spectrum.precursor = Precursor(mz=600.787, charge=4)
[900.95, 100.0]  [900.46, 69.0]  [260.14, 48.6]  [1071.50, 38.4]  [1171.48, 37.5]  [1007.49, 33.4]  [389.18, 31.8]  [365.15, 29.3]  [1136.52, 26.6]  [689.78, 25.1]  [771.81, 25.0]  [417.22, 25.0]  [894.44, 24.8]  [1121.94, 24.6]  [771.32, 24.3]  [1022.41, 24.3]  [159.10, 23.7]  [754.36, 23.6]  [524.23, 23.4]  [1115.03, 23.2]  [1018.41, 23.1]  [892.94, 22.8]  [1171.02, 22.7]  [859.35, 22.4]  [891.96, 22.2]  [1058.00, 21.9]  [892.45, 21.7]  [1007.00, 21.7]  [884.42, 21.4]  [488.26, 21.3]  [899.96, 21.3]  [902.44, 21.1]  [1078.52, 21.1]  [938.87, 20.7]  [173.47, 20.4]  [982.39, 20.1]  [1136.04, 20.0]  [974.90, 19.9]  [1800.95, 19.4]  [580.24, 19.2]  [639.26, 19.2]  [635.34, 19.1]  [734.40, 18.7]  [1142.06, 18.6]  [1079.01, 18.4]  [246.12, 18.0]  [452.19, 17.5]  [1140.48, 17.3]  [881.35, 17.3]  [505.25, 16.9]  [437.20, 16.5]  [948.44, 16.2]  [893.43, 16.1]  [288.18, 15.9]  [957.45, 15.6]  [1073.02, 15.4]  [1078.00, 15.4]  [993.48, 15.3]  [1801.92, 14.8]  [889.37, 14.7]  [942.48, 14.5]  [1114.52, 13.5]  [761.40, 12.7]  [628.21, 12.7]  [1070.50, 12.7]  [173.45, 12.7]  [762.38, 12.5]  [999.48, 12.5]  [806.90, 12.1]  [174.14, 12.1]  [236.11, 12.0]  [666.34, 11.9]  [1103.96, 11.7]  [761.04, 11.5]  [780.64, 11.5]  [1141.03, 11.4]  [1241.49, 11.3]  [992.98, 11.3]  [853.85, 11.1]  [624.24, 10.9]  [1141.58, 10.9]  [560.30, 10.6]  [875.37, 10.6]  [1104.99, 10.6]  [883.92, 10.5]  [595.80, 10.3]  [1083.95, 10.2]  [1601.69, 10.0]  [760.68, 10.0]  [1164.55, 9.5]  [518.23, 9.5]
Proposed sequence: RNEAFVC[+57.0215]KPDPSPPSPSEEEK, 99%
Modifications: carbamidomethylation on C7 | Theoretical neutral mass: 2399.1063 Da | Explained intensity: 29% | Bond coverage: 14 of 20 | Protein's organism: Mus musculus | Measured neutral mass: 2399.119 Da | Order not fixed by the main ion series: K8-P9, D10-P11, S12-P14, S15-S17
Matched peaks: z2 260.14; c19 2+ 1071.50; z3 389.18; c3 417.22; c7 894.44; z14 2+ 754.36; z20 2+ isotope 1115.03; c18 2+ 1007.00; z16 2+ isotope 884.42; c4 488.26; c20 2+ 1136.04; c5 635.34; c6 734.40; c7-H 893.43; c2 288.18; z17 2+ 957.45; z18 2+ isotope 993.48; c17 2+ 942.48; z20 2+ 1114.52; z10 1070.50; c14 2+ 806.90; c1 174.14; c11 2+ 666.34; z18 2+ 992.98; c9 2+ 560.30; z16 2+ 883.92; z4 518.23

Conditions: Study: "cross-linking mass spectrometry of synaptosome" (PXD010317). The material is from Mus musculus. The sample: run type: fraction series; strain: C57BL/6; material: cerebellum; extract: synaptosome fraction; treatment: DSSO cross-linking; fraction: SCX fraction 19. The digestion used trypsin. Instrument: LTQ Orbitrap Elite (fragmentation by ETD).